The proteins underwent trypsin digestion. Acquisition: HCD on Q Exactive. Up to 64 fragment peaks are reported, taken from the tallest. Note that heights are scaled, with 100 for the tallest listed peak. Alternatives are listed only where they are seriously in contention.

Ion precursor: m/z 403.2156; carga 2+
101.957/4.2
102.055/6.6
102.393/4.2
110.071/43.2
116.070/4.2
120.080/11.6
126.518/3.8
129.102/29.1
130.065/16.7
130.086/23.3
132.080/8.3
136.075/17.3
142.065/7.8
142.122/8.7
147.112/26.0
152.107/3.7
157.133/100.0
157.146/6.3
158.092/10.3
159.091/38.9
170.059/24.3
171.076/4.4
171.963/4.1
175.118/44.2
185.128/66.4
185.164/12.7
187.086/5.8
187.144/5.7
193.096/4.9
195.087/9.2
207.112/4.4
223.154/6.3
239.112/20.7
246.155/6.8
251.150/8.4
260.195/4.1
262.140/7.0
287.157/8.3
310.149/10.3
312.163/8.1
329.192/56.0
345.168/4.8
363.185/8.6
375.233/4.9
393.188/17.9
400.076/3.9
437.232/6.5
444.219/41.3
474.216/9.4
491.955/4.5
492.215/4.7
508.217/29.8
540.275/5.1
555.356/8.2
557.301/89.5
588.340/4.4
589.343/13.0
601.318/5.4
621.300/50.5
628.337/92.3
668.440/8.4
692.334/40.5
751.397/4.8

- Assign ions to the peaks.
  y1 +R	175.118
y2 +A	246.155
y3 +M[+15.9949]	393.188
y4 +D	508.217
y5 +L	621.300
y6 +A	692.334
b2 +IA	185.128
y1-17	158.092
y3-64	329.192
y4-64	444.219
y5-64	557.301
y6-64	628.337
a2	157.133

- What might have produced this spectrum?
  IALDM[+15.9949]AR
How sure: high, 99%

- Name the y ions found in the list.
  y1, y2, y3, y4, y5 and y6.

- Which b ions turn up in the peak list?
  b2.

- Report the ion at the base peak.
  The ion at m/z 157.133 is a2, corresponding to the first 2 residues (IA), charge 1+, minus CO.

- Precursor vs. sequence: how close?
  With a calculated m/z of 403.2155, the error comes to +0.3 ppm.